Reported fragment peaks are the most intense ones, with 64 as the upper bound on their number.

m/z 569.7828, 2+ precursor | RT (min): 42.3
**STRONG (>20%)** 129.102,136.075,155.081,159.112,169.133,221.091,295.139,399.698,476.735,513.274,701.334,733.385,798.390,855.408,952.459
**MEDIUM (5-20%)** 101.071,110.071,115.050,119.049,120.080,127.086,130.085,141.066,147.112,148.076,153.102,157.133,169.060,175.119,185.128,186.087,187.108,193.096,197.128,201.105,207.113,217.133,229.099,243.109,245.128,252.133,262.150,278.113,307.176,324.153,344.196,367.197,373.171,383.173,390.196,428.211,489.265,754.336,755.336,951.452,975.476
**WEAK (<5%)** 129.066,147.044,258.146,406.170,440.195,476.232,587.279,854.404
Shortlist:
  YGGQPFVNEK | confident, 99%
Modifications: none; Formula: C52H75N13O16; Calculated monoisotopic mass: 1137.5455 Da; Backbone bonds with an ion: 7 of 9; Protein: Ggc1 protein (DASC09_060510, A0AAV5QUW7); Location: 92-101; Residues the ladder does not order: P5-F6, N8-E9
Fragment ions: 101.071 [imm Q]; 120.080 [imm F]; 129.102 [y1-H2O]; 130.085 [y1-NH3]; 136.075 [imm Y]; 147.112 [y1]; 193.096 [a2]; 221.091 [b2]; 243.109 [GGQ internal]; 258.146 [y2-H2O]; 278.113 [b3]; 344.196 [PFV internal]; 367.197 [y6^2+]; 373.171 [y3-NH3]; 390.196 [y3]; 406.170 [b4]; 489.265 [y4]; 587.279 [PFVNE internal]; 733.385 [y6]; 975.476 [y9]

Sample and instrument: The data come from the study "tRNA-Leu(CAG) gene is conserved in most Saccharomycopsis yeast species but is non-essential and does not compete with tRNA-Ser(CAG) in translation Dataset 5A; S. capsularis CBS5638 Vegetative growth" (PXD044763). Sampled organism(s): Saccharomycopsis capsularis. Sample details: strain: CBS5638; material: cells; time: 3 days (vegetative growth); medium: YPD agar. The sample was digested using trypsin. Which instrument and fragmentation? Q Exactive and HCD.